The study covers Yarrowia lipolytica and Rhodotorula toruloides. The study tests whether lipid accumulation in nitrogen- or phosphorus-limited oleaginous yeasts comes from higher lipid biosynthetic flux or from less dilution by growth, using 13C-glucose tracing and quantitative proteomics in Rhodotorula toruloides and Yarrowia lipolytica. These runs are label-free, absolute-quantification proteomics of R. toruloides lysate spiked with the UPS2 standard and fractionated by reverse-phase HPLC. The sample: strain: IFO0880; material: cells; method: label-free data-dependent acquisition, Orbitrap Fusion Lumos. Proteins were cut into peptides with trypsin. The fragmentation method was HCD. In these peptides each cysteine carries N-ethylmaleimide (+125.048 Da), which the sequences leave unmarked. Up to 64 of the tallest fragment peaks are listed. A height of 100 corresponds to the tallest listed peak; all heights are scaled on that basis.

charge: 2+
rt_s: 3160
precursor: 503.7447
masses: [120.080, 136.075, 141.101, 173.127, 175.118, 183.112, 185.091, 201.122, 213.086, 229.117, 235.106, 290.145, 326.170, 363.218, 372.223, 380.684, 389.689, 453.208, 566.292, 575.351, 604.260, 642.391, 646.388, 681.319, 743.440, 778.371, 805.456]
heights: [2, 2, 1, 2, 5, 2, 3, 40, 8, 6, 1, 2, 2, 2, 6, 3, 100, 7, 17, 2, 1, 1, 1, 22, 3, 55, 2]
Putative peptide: DLPDLYDR (0.99)
Theoretical neutral mass: 1005.4767 Da; Precursor mass error: -1.9 ppm; Bond coverage: 6 of 7; Residues whose order the peaks leave open: D1-L2
Ions assigned:
136.075,immonium Y
175.118,y(1)
185.091,int. PD-CO
201.122,a(2)
213.086,int. PD
229.117,b(2)
290.145,y(2)
326.170,b(3)
380.684,y(6)-H2O 2+
389.689,y(6) 2+
453.208,y(3)
566.292,y(4)
604.260,int. PDLYD
681.319,y(5)
778.371,y(6)